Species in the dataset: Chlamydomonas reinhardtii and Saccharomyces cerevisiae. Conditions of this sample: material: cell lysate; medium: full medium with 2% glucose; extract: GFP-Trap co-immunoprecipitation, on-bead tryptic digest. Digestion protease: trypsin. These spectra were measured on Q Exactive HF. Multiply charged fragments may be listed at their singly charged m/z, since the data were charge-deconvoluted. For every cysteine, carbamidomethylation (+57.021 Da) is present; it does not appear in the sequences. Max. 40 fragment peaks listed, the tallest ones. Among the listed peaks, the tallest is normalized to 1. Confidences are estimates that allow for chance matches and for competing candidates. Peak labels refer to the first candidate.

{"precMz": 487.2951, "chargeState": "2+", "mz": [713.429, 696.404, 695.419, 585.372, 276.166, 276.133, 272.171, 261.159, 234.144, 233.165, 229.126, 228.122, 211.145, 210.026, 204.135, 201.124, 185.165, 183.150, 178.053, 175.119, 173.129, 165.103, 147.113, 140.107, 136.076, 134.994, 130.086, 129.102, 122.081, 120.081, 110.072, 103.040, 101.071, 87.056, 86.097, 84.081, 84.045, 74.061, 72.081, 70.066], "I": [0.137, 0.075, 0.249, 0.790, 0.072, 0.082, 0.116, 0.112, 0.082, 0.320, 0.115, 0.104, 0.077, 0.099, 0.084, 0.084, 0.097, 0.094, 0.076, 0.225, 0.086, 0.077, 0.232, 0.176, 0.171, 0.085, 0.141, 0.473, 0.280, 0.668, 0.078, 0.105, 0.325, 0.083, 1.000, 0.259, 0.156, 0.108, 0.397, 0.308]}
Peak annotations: 70.066 = immonium P; 72.081 = immonium V; 74.061 = immonium T; 84.045 = immonium Q-NH3; 86.097 = immonium L/I; 101.071 = immonium Q; 120.081 = immonium F; 173.129 = internal VT-CO; 175.119 = y1; 183.150 = internal PI-CO; 201.124 = internal VT; 211.145 = internal PI; 233.165 = a2; 261.159 = b2; 276.133 = internal FQ; 276.166 = y2; 585.372 = y5; 695.419 = y6-H2O; 696.404 = y6-NH3; 713.429 = y6
Best match: IFQPIVTR [near certain, 98%]
Chemical formula: C46H76N12O11
Error: -0.0 ppm
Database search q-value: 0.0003
Protein match: Exocyst complex component SEC3 (SEC3, P33332)
Organism: Saccharomyces cerevisiae
Measured neutral mass: 972.576 Da